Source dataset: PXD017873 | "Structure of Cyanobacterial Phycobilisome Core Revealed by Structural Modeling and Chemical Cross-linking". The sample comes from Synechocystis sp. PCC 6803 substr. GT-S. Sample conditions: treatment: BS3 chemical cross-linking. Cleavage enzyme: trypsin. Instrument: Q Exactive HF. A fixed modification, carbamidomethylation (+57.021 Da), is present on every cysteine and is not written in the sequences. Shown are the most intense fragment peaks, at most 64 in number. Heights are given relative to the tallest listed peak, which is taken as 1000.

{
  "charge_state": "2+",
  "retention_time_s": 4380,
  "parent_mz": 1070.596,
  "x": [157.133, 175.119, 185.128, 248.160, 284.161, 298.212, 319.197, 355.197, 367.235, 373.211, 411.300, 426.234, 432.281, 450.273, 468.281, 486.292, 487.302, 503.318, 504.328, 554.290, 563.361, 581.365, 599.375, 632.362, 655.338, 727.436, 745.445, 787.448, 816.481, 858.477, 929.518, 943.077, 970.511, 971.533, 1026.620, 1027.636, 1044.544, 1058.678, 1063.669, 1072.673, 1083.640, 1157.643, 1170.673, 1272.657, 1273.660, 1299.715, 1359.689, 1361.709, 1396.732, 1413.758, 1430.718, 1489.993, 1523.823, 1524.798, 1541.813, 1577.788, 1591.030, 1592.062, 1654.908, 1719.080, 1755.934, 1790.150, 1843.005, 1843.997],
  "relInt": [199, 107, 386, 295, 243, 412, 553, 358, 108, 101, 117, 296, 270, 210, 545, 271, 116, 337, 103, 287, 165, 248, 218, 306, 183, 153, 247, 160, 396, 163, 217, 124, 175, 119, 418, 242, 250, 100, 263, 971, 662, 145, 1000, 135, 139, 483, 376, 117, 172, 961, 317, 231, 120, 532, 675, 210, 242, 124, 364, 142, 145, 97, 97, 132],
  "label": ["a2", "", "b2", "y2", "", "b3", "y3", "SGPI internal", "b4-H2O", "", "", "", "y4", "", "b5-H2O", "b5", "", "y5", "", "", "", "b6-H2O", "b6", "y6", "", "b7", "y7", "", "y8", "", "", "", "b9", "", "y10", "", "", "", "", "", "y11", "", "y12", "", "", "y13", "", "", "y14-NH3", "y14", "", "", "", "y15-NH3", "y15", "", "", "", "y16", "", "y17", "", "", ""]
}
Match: AILSTLQNESGPIALEALATK, almost certain
Elemental formula: C94H162N24O32
Monoisotopic mass: 2139.1787 Da
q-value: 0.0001
Taxon: Synechocystis sp.
Measured neutral mass: 2139.177 Da